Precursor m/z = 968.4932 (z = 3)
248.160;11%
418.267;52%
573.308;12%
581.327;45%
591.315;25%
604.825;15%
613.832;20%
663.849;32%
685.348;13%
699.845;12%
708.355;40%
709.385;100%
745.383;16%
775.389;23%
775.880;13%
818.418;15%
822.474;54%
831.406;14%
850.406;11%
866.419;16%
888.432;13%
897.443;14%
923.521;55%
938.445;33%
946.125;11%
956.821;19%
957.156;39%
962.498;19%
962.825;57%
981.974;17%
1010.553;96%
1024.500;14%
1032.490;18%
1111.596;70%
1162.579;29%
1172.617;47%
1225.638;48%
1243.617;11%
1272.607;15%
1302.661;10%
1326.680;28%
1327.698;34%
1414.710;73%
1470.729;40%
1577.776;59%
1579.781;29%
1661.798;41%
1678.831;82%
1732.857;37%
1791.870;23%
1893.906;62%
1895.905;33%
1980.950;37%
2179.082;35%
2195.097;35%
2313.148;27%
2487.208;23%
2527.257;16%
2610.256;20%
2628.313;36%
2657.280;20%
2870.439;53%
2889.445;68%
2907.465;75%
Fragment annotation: 248.16 y2, 418.27 y4, 573.31 b5-H2O, 581.33 y5, 591.32 b5, 663.85 y12²⁺, 709.39 y6, 745.38 y13²⁺, 818.42 b7-NH3, 822.47 y7, 831.41 b14-NH3²⁺, 866.42 y15²⁺, 888.43 b15-NH3²⁺, 923.52 y8, 938.45 b16-H2O²⁺, 962.50 precursor-H2O³⁺, 962.83 precursor-NH3³⁺, 981.97 b17-H2O²⁺, 1010.55 y9, 1032.49 b18-H2O²⁺, 1111.60 y10, 1172.62 b10, 1225.64 y11, 1243.62 b21²⁺, 1326.68 y12, 1414.71 b12, 1577.78 b13, 1661.80 b14-NH3, 1678.83 b14, 1893.91 b16, 1980.95 b17, 2195.10 b19, 2313.15 y20, 2610.26 y23-NH3
Possible peptides:
1) YLTNVLMHSLQNYTNTSTIQYGLTK	50%
2) YLTNVIMHSLQNYTNTSTIQYGLTK	50%
The sequence fits with Ile and with Leu.
Measured neutral mass: 2902.458 Da

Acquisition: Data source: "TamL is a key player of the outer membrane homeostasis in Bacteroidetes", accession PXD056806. Origin (species): Flavobacterium johnsoniae. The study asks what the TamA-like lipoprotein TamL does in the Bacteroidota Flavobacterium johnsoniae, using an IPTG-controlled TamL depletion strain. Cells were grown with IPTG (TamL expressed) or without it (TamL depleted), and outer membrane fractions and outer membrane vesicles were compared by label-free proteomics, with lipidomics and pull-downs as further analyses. Sample conditions: medium: CYE medium. The proteins were cleaved with trypsin. Acquisition was done on timsTOF Pro.